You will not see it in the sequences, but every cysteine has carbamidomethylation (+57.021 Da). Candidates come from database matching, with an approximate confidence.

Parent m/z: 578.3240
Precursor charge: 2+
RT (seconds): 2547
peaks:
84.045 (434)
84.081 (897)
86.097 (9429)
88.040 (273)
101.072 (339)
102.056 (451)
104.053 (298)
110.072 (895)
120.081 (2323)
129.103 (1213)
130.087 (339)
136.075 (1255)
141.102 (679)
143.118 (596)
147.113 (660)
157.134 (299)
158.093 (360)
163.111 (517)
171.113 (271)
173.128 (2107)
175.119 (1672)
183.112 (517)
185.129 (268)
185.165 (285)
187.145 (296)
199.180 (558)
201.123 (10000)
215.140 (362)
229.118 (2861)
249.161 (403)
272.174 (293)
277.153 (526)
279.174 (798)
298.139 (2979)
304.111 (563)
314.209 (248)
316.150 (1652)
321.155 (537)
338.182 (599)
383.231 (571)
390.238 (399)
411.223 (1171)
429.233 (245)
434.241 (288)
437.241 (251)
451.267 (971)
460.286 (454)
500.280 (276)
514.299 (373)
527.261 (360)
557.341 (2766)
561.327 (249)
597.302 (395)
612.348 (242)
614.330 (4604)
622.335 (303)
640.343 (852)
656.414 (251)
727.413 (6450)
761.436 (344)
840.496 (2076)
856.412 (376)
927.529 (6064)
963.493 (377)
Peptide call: DLSIIYLYR (confidence 99%)
Theoretical neutral mass: 1154.6336 Da
Precursor error: -0.1 ppm
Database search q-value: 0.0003
Observed mass: 1154.633 Da
Stretches of unproven order: D1-L2
Fragment ions: 201.123: a2; 86.097: imm L/I; 727.413: y5; 927.529: y7; 614.330: y4; 298.139: b3-H2O; 229.118: b2; 840.496: y6; 175.119: y1; 316.150: b3; 136.075: imm Y; 411.223: b4-H2O; 451.267: y3; 338.182: y2; 321.155: y2-NH3; 277.153: int. IY; 249.161: int. IY-CO; 390.238: int. IIY; 597.302: y4-NH3; 158.093: y1-NH3; 434.241: y3-NH3; 88.040: a1; 314.209: int. LSI; 429.233: b4

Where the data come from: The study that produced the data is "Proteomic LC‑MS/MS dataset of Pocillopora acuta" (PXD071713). The analysed material came from Pocillopora acuta. Sample conditions: material: whole larvae (pool of 10); time: stage 4 settler. Proteolytic enzyme: trypsin. Data were collected with HCD fragmentation on Q Exactive HF.